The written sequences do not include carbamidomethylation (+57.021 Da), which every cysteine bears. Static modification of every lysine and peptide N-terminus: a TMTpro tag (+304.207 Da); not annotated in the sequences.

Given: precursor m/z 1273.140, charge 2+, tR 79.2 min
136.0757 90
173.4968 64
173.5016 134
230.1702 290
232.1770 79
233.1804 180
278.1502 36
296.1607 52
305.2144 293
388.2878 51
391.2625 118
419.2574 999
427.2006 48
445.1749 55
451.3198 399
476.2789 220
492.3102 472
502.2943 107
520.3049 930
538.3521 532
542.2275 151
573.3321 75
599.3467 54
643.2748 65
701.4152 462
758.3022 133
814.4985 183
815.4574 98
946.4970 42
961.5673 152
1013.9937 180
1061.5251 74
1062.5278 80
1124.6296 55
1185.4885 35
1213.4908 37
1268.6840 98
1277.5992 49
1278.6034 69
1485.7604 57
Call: NTPPTMDTDGSYFLYSK
Match probability: 0.99
Mods: only the fixed ones
Molecular formula: C102[13C]14H175N21[15N]4O36S
Calculated monoisotopic mass: 2544.2703 Da
Explained intensity: 79%
Bonds covered: 12 of 16
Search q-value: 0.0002
Precursor neutral mass: 2544.265 Da
Annotated peaks:
b1: 419.2574
b2: 520.3049
y2: 538.3521
a2: 492.3102
y3: 701.4152
y1: 451.3198
whole tag: 305.2144
y4: 814.4985
y5: 961.5673
internal-PPTMD: 542.2275
a1: 391.2625
b2-H2O: 502.2943
b5: 815.4574
y8: 1268.6840
Y immonium: 136.0757
b7 isotope: 1062.5278
b7: 1061.5251
b9 isotope: 1278.6034
internal-PPTMDT: 643.2748
internal-PTMD: 445.1749
y6: 1124.6296
b3-H2O: 599.3467
internal-TPP: 296.1607
b9: 1277.5992
internal-PPTM: 427.2006
b6: 946.4970
internal-TPP-H2O: 278.1502

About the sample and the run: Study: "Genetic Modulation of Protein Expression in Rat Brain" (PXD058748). The sample material stems from Rattus norvegicus. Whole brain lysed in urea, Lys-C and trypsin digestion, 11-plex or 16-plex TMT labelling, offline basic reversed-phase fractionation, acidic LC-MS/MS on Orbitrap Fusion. Sample details: material: whole brain. Protease for the digest: trypsin. Instrument: Orbitrap Fusion; fragmentation: HCD.